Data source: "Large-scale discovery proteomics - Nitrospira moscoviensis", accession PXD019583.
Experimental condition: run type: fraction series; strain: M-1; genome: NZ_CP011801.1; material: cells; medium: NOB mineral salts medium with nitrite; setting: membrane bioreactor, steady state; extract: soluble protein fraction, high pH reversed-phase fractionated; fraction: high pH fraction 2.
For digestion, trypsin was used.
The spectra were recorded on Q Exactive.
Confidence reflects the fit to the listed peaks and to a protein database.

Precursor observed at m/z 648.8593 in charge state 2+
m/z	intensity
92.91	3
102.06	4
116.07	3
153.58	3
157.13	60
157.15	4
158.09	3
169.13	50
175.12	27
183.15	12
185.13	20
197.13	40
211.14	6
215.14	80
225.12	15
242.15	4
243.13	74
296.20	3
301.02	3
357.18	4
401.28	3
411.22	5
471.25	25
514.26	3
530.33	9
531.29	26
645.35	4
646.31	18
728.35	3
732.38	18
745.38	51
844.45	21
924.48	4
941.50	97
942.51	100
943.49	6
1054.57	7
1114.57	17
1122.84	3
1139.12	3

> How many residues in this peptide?
11 residues long.

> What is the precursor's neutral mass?
1295.704 Da, obtained as 2 × (m/z − 1.00728).

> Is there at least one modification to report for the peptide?
Modifications to report: none.

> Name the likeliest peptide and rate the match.
ELLPVVDNLER - 99%

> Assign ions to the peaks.
941.50 y8+ | 215.14 a2+ | 243.13 b2+ | 745.38 y6+ | 169.13 int. PV-CO | 197.13 int. PV | 175.12 y1+ | 531.29 y4+ | 471.25 y8++ | 844.45 y7+ | 646.31 y5+ | 225.12 b2-H2O+ | 183.15 int. LP-CO | 211.14 int. LP | 411.22 int. PVVD | 924.48 y8-NH3+ | 102.06 a1+ | 296.20 int. PVV | 728.35 y6-NH3+ | 514.26 y4-NH3+ | 158.09 y1-NH3+
Likely co-fragmented peptide: AIGDPLSDELIR, 2+, precursor 649.85. Ions: 185.13 b2+ | 242.15 b3+ | 357.18 b4+ | 401.28 y3+ | 530.33 y4+ | 645.35 y5+ | 732.38 y6+ | 1114.57 y10+